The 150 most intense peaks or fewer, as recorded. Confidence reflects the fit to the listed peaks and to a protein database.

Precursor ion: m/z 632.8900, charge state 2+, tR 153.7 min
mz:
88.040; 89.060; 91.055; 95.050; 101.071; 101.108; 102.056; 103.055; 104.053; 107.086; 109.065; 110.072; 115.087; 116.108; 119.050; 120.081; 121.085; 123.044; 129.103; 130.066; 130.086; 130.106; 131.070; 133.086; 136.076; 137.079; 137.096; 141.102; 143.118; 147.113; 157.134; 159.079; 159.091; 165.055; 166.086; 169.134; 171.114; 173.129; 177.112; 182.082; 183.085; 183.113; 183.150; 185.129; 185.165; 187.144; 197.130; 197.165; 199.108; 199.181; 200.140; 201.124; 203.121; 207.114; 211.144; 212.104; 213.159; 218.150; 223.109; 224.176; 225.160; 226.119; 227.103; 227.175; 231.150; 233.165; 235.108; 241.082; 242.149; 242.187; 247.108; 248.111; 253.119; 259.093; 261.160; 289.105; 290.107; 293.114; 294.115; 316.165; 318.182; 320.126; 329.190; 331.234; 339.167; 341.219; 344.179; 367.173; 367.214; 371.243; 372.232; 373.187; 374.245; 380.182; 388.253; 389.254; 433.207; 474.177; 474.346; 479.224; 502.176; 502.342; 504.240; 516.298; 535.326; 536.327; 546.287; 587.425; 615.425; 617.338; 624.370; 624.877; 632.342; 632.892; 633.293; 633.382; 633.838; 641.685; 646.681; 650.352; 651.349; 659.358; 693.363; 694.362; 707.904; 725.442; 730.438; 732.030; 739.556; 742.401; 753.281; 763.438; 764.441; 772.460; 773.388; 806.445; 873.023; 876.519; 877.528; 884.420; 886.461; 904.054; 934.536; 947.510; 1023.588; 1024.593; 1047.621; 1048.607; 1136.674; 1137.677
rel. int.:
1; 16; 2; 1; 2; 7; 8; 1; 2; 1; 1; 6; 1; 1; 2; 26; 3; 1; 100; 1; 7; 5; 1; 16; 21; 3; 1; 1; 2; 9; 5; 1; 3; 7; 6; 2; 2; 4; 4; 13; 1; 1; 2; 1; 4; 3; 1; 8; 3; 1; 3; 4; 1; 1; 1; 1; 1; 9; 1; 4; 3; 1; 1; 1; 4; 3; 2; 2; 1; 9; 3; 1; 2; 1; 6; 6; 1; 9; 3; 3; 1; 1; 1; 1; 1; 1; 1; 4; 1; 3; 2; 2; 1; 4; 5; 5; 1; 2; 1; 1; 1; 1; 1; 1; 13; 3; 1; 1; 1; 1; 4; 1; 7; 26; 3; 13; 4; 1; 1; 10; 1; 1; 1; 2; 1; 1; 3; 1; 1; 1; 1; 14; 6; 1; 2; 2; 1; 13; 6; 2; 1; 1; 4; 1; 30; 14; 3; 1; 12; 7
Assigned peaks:
* 147.113 = y1 +K
* 218.150 = y2 +A
* 331.234 = y3 +L
* 388.253 = y4 +G
* 535.326 = y5 +F
* 650.352 = y6 +D
* 763.438 = y7 +I
* 876.519 = y8 +L
* 1023.588 = y9 +F
* 1136.674 = y10 +L
* 242.187 = b2 +KL
* 502.342 = b4 +FL
* 615.425 = b5 +I
* 934.536 = b8 +DFG
* 1047.621 = b9 +L
* 129.103 = y1-H2O
* 130.086 = y1-NH3
* 200.140 = y2-H2O
* 201.124 = y2-NH3
* 224.176 = b2-H2O
* 225.160 = b2-NH3
* 371.243 = b3-H2O
* 372.232 = b3-NH3
* 101.108 = a1
* 474.346 = a4
* 587.425 = a5
* 624.370 = p-NH3 2+
* 632.892 = p 2+
* 242.149 = internal-GLA
* 318.182 = internal-FGL
* 320.126 = internal-DFG
* 374.245 = internal-LFL
* 433.207 = internal-IDFG
* 88.040 = D immonium
* 120.081 = F immonium
* 121.085 = F immonium iso1
* 130.106 = y1-H2O iso1
* 536.327 = y5 iso1
* 624.877 = p-NH3 2+ iso1
* 651.349 = y6 iso1
* 764.441 = y7 iso1
* 877.528 = y8 iso1
* 1024.593 = y9 iso1
* 1137.677 = y10 iso1
Peptide candidates:
  KLFLIDFGLAK, 0.99
PTMs: none
Chemical formula: C63H101N13O14
Precursor error: +5.0 ppm
Matched intensity: 56%
Order not shown by the fragments: none

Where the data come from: Taxonomy: Homo sapiens. Experimental condition: material: glioblastoma cell line cells. Fragmentation | HCD.